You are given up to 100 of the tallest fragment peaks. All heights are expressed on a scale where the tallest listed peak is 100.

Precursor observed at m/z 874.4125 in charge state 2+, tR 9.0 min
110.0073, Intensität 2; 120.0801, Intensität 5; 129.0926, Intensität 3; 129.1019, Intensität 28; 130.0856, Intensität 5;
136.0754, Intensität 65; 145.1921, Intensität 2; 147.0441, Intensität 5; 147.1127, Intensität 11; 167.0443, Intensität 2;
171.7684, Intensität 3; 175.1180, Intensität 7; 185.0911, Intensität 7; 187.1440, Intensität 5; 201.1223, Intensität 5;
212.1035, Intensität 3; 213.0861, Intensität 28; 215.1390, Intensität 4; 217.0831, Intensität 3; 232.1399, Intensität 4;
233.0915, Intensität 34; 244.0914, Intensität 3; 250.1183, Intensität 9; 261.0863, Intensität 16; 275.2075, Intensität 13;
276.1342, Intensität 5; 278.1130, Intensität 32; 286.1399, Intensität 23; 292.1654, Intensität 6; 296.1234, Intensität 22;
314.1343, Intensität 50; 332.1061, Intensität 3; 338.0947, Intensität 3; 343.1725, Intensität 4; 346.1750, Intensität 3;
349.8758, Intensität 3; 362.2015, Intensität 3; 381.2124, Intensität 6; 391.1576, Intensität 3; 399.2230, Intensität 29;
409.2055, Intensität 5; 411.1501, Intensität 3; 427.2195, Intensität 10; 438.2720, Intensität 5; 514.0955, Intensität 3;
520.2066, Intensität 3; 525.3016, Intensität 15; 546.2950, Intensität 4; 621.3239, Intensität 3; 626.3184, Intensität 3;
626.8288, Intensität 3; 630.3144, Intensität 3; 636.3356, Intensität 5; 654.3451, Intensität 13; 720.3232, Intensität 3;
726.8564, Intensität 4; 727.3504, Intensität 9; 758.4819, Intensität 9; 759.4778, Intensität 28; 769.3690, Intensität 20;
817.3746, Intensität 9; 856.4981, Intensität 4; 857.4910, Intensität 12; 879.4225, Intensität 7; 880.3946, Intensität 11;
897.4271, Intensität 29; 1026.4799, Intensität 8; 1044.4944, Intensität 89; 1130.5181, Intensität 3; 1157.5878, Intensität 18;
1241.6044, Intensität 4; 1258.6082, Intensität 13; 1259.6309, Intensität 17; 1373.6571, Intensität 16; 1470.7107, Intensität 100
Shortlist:
#1 YNPDTLFQDESYKK: secure
PTMs: none | Chemical formula: C79H114N18O27 | Calculated monoisotopic mass: 1746.8101 Da | Precursor mass error: +0.2 ppm | Cleavages seen: 11 of 13 | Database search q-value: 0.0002 | Residues the ladder does not order: Y1-N2, D4-T5
Identified fragments:
120.0801	immonium F
129.1019	y1-H2O
130.0856	y1-NH3
136.0754	immonium Y
147.1127	y1
185.0911	internal PD-CO
187.1440	internal TL-CO
212.1035	internal NP
213.0861	internal PD
215.1390	internal TL
217.0831	internal DT
244.0914	internal QD
250.1183	a2
261.0863	b2-NH3
275.2075	y2
276.1342	internal FQ
278.1130	b2
292.1654	internal YK
296.1234	internal PDT-H2O
314.1343	internal PDT
332.1061	internal DES
391.1576	internal FQD
427.2195	internal PDTL
438.2720	y3
520.2066	internal FQDE
525.3016	y4
636.3356	y5-H2O
654.3451	y5
726.8564	y12-H2O^2
727.3504	y12-NH3^2
769.3690	y6
879.4225	y7-H2O
880.3946	y7-NH3
897.4271	y7
1026.4799	y8-H2O
1044.4944	y8
1157.5878	y9
1241.6044	y10-NH3
1373.6571	y11
1470.7107	y12

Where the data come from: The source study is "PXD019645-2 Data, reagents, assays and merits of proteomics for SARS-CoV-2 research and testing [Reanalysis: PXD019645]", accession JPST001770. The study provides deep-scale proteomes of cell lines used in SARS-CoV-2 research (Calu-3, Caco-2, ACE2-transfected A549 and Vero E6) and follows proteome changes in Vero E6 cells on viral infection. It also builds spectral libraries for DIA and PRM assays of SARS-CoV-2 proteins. enzyme=trypsin. Spectra were acquired on Orbitrap Fusion Lumos.